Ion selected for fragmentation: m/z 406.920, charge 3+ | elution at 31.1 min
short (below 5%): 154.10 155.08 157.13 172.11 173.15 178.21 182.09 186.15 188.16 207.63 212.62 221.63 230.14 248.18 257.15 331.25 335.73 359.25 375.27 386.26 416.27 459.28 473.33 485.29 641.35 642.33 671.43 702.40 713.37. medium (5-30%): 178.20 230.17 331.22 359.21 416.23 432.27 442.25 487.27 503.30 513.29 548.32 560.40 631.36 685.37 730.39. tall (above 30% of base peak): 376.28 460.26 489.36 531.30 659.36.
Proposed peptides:
1. [+229.1629]-ETAQALK[+229.1629] - probable
2. [+229.1629]-ETAQAIK[+229.1629] - outside chance
The I/L forms fit the peaks equally well.
Monoisotopic mass: 1217.7385 Da | Share of listed intensity explained: 83% | Bond coverage: 6 of 6 | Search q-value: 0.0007 | Observed mass: 1217.738 Da | Residues the ladder does not order: none
Annotated peaks for the leading candidate: 376.28 = y1, 489.36 = y2, 560.40 = y3, 359.21 = b1, 460.26 = b2, 531.30 = b3, 659.36 = b4, 730.39 = b5, 359.25 = y1-NH3, 671.43 = y4-NH3, 442.25 = b2-H2O, 513.29 = b3-H2O, 641.35 = b4-H2O, 642.33 = b4-NH3, 713.37 = b5-NH3, 331.22 = a1, 432.27 = a2, 503.30 = a3, 631.36 = a4, 702.40 = a5, 230.17 = intact tag

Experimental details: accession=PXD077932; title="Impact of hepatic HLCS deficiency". This one is from Mus musculus. The peptides come from proteins digested with trypsin. MS/MS on Orbitrap Fusion Lumos, fragmentation by HCD.